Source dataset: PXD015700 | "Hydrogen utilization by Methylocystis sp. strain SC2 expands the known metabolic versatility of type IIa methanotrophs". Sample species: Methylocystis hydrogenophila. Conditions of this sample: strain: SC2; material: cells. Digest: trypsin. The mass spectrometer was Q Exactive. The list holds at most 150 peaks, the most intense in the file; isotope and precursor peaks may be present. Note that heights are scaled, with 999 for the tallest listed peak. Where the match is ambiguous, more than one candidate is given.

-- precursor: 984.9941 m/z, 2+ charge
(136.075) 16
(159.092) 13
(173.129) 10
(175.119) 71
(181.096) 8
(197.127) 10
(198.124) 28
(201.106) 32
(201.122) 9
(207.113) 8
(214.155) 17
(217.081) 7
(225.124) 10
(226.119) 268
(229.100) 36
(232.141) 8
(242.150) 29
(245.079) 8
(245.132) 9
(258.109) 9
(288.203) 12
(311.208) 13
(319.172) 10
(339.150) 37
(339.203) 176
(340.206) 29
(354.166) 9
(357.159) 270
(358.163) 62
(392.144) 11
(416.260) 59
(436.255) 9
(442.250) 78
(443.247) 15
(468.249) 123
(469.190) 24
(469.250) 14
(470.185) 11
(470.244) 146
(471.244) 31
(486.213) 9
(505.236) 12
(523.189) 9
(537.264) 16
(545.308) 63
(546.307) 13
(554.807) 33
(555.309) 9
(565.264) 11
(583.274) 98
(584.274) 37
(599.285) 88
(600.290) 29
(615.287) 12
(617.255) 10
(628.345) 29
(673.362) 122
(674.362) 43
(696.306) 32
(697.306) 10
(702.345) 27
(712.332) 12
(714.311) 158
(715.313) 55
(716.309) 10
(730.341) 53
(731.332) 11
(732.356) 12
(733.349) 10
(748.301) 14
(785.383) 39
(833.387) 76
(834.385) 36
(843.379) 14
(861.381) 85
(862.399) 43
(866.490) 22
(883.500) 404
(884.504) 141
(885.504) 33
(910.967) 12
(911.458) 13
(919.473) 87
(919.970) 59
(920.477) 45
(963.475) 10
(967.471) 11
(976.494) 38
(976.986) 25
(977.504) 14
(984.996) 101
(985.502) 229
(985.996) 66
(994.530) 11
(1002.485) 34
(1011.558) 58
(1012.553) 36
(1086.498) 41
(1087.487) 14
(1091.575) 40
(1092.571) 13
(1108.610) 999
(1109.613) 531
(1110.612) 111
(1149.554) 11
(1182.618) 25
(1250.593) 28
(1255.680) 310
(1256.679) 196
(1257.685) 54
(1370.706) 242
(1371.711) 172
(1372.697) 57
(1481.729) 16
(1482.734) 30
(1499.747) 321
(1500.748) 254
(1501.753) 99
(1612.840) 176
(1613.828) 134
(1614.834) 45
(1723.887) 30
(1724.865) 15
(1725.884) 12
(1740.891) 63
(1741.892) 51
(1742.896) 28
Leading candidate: MPQIEDFPQPIQEQLR
ID confidence: almost certain, 99%
Intensity explained: 89%
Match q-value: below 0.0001
From protein: Cell division protein FtsZ (ftsZ, A0ABX6EKB3)
Precursor neutral mass: 1967.974 Da
Residues whose order the peaks leave open: P10-I11
Ion assignments:
ion	m/z
y(1)	175.119
int. PQ-CO	198.124
a(2)	201.106
int. QI-CO	214.155
int. ED-CO	217.081
int. PQ	226.119
b(2)	229.100
int. QI	242.150
int. ED	245.079
int. QE	258.109
y(2)	288.203
b(3)-H2O	339.150
int. PQI	339.203
int. PQI M+1	340.206
b(3)	357.159
int. IED	358.163
int. EDF	392.144
y(3)	416.260
int. PQPI	436.255
a(4)	442.250
int. PQIE	468.249
int. PQIE M+1	469.250
b(4)	470.244
b(4) M+1	471.244
y(4)	545.308
y(4) M+1	546.307
y(9)²⁺	554.807
y(9)²⁺ M+1	555.309
int. PQIED	583.274
int. PQIED M+1	584.274
b(5)	599.285
b(5) M+1	600.290
y(10)²⁺	628.345
y(5)	673.362
y(5) M+1	674.362
b(6)-H2O	696.306
b(6)-H2O M+1	697.306
b(6)	714.311
b(6) M+1	715.313
int. PQIEDF	730.341
a(7)	833.387
a(7) M+1	834.385
b(7)	861.381
y(7)	883.500
y(7) M+1	884.504
y(7) M+2	885.504
y(15)-NH3²⁺	910.967
y(15)²⁺	919.473
y(15)²⁺ M+1	919.970
y(15)²⁺ M+2	920.477
precursor²⁺	984.996
precursor²⁺ M+1	985.502
precursor²⁺ M+2	985.996
y(8)-NH3	994.530
y(8)	1011.558
y(8) M+1	1012.553
b(9)	1086.498
y(9)-NH3	1091.575
y(9)-NH3 M+1	1092.571
y(9)	1108.610
y(9) M+1	1109.613
y(9) M+2	1110.612
y(10)	1255.680
y(10) M+1	1256.679
y(10) M+2	1257.685
y(11)	1370.706
y(11) M+1	1371.711
y(12)-H2O	1481.729
y(12)-NH3	1482.734
y(12)	1499.747
y(12) M+1	1500.748
y(12) M+2	1501.753
y(13)	1612.840
y(14)	1740.891
y(14) M+1	1741.892
y(14) M+2	1742.896